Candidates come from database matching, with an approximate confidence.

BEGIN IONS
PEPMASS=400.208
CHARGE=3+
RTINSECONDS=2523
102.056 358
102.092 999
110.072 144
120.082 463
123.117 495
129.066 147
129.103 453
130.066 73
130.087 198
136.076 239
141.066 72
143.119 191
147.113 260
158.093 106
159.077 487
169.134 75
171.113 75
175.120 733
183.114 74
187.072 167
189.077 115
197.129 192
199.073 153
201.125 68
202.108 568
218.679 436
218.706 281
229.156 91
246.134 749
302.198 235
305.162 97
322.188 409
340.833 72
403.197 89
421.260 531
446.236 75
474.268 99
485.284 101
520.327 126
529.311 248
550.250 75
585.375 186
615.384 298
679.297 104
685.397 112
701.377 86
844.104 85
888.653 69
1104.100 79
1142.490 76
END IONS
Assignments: y1 (175.120), y2 (322.188), y3 (421.260), y4 (520.327), b4 (550.250), b5 (679.297), y1-NH3 (158.093), y2-NH3 (305.162), b3-H2O (403.197), Imm-E (102.056), Imm-F (120.082), Imm-Y (136.076)
Candidate sequences:
1) KYEEEVVFR (confident, 99%)
Modifications: none
Molecular formula: C55H83N13O17
Calculated mass: 1197.6030 Da
Backbone bonds with an ion: 5 of 8
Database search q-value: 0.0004
Protein match: Keratin, type II cuticular Hb4 (Krt84, Q99M73)
Precursor neutral mass: 1197.602 Da
Order not shown by the fragments: K1-E4

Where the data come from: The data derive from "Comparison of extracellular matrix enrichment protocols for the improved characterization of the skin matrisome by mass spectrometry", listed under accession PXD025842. Taxon: Mus musculus. The study compares four protocols for enriching extracellular matrix proteins from mouse back skin (compartmental enrichment, chemical decellularization, enzymatic decellularization with phospholipase A2, and detergent solubility profiling) against total skin lysates. Each protocol yields several sequential extraction-buffer fractions plus an insoluble pellet, all analysed by proteomics. Three mice were processed in parallel with all protocols. Digestion protease: trypsin. Acquisition was done on Q Exactive HF.